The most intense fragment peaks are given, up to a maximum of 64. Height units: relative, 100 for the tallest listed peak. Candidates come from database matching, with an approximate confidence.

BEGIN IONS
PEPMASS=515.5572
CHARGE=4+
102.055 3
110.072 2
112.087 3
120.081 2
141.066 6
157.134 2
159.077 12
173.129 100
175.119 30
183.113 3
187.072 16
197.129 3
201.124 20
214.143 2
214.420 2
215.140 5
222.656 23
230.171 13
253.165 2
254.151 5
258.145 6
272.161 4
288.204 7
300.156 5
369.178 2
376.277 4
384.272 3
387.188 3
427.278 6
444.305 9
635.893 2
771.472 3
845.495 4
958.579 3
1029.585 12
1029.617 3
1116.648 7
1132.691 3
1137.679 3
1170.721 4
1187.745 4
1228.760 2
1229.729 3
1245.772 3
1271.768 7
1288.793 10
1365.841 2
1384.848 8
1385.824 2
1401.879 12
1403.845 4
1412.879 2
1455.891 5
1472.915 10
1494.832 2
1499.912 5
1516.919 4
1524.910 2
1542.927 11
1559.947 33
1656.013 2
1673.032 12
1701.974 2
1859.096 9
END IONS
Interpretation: SLGEISALTSK[+229.1629]LADLRR
ID confidence: almost certain, 99%
Mods: a TMT 6/10/11-plex tag on K11
Formula: C86[13C]4H160N25[15N]O28
Intensity explained: 82%
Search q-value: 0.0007
Protein: Vinculin (VCL, P18206)
Protein positions: 434-450
Protein's organism: Homo sapiens
Precursor neutral mass: 2058.200 Da
Identified fragments:
175.119	y1 +R
444.305	y3 +LR
222.656	y3^2
1187.745	y8
1288.793	y9 +T
1401.879	y10 +L
1472.915	y11 +A
1559.947	y12 +S
1673.032	y13 +I
1859.096	y15 +GE
201.124	b2 +SL
258.145	b3 +G
387.188	b4 +E
427.278	y3-NH3
214.143	y3-NH3^2
1170.721	y8-NH3
1271.768	y9-NH3
635.893	y9-H2O^2
1384.848	y10-NH3
1455.891	y11-NH3
1542.927	y12-NH3
771.472	y12-H2O^2
1656.013	y13-NH3
183.113	b2-H2O
369.178	b4-H2O
173.129	a2
141.066	SA-H2O internal
159.077	SA internal
187.072	GE internal
197.129	LT-H2O internal
215.140	LT internal
254.151	ISA-H2O internal
272.161	ISA internal
300.156	LGE internal
102.055	E immonium
112.087	R-NH3 immonium
230.171	whole tag

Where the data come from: The specimen is from Homo sapiens. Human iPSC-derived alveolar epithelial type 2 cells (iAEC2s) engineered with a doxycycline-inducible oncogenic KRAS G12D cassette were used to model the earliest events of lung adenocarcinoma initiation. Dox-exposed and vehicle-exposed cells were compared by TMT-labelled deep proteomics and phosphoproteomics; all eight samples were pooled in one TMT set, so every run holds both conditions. Sample conditions: strain: iPSC line with NKX2-1 GFP and SFTPC tdTomato reporters; material: iPSC-derived alveolar epithelial type 2 cells; genotype: doxycycline-inducible KRAS G12D in AAVS1; extract: whole proteome; tmt mix: doxycycline vs vehicle. For digestion, trypsin was used. Analysis was carried out on Q Exactive HF-X. Processing: isotope clusters collapsed and converted to charge 1; other peaks left as measured.